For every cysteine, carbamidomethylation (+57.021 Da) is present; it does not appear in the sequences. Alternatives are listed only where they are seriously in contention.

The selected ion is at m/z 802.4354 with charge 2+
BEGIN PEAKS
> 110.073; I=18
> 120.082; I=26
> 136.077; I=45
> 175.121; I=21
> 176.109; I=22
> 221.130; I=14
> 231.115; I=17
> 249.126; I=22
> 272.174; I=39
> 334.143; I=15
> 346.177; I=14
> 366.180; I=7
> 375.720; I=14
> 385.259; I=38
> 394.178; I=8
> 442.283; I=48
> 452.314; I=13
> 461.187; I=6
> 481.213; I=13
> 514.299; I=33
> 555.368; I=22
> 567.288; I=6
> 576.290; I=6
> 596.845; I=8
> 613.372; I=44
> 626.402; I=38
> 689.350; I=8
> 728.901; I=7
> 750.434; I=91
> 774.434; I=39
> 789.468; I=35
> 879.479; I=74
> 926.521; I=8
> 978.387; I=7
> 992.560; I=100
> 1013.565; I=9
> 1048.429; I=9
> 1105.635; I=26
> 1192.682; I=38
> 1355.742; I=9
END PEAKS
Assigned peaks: immonium H (110.073); immonium F (120.082); immonium Y (136.077); y1+ (175.121); a2+ (221.130); b2-H2O+ (231.115); b2+ (249.126); y2+ (272.174); internal-EHV (366.180); y6++ (375.720); y3+ (385.259); b3-H2O+ (394.178); b4-H2O+ (481.213); y4+ (514.299); y10++ (596.845); y5+ (613.372); y12++ (728.901); y6+ (750.434); y7+ (879.479); y8+ (992.560); y10+ (1192.682); y11+ (1355.742)
Proposed peptide: FTYSLLEHVELPR (prob. 0.99)
Calculated mass: 1602.8406 Da
Precursor error: +9.8 ppm
Taxon: Homo sapiens
Observed mass: 1602.856 Da
Order not shown by the fragments: S4-L5

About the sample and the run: This sample is of Homo sapiens origin. Note that fragmentation was by HCD.